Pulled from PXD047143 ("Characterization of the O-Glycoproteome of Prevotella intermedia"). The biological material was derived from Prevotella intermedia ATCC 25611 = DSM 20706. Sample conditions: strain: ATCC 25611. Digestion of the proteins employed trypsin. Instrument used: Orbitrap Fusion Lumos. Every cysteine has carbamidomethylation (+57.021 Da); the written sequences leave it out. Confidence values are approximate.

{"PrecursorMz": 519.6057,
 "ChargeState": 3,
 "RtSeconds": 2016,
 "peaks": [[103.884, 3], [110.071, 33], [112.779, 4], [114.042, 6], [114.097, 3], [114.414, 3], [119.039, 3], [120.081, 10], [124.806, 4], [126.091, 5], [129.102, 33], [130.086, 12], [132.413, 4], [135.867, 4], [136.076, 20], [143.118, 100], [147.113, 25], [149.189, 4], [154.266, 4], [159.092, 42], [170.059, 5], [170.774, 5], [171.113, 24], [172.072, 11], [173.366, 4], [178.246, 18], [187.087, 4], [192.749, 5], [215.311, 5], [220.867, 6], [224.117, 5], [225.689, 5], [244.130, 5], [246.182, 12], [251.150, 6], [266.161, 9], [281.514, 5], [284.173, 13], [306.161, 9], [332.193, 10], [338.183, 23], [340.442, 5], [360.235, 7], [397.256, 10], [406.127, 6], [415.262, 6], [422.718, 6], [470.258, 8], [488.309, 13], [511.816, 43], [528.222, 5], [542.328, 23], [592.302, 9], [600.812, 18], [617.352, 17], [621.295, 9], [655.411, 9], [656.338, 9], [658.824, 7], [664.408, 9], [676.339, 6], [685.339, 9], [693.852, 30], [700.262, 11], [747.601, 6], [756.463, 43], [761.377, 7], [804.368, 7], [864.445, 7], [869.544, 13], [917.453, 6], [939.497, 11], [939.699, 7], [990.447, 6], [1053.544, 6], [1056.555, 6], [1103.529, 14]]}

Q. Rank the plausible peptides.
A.
* GIWFNHEYILHK [99%]

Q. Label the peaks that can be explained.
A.
143.118 a2+
159.092 imm(W)
129.102 y1-H2O+
110.071 imm(H)
693.852 y10++
147.113 y1+
171.113 b2+
136.076 imm(Y)
600.812 y9++
284.173 y2+
130.086 y1-NH3+
939.497 y7+
397.256 y3+
120.081 imm(F)
266.161 y2-H2O+
592.302 y9-NH3++
685.339 y10-NH3++
470.258 y7++
1053.544 y8+
251.150 internal-LH
528.222 internal-FNHE

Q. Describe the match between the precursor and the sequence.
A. Calc. m/z 519.6051, error +1.1 ppm.